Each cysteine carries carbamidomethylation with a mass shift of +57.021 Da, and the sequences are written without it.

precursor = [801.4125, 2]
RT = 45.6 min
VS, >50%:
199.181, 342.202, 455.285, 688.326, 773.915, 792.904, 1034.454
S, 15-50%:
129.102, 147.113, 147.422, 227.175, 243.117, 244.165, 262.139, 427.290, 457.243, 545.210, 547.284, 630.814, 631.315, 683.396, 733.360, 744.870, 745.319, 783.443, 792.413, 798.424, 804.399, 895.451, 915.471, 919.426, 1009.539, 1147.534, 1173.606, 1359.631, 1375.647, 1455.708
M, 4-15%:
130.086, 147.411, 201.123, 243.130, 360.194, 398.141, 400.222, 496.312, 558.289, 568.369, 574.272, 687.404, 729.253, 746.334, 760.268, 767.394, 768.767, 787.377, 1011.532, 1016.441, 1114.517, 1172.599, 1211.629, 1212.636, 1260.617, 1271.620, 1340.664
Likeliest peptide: ILDLIDDAWREDK (secure, 99%)
Measured neutral mass: 1600.810 Da; Stretches of unproven order: none
Explained peaks:
342.202	b3
1034.454	y8
688.326	y11^2+
455.285	b4
199.181	a2
792.904	p-NH3^2+
792.413	p-H2O^2+
631.315	y10^2+ isotope
919.426	y7
1147.534	y9
744.870	y12^2+
1375.647	y11
804.399	y6
227.175	b2
147.113	y1
427.290	a4
630.814	y10^2+
262.139	y2
683.396	b6
733.360	y5
547.284	y4
129.102	y1-H2O
798.424	b7
1455.708	b12
1260.617	y10
568.369	b5
1212.636	b10 isotope
574.272	y9^2+
787.377	y6-NH3
1016.441	y8-H2O
1211.629	b10
130.086	y1-NH3

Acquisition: Sample details: run type: standard. How were the ions fragmented? By HCD. The sample consists of synthetic peptides.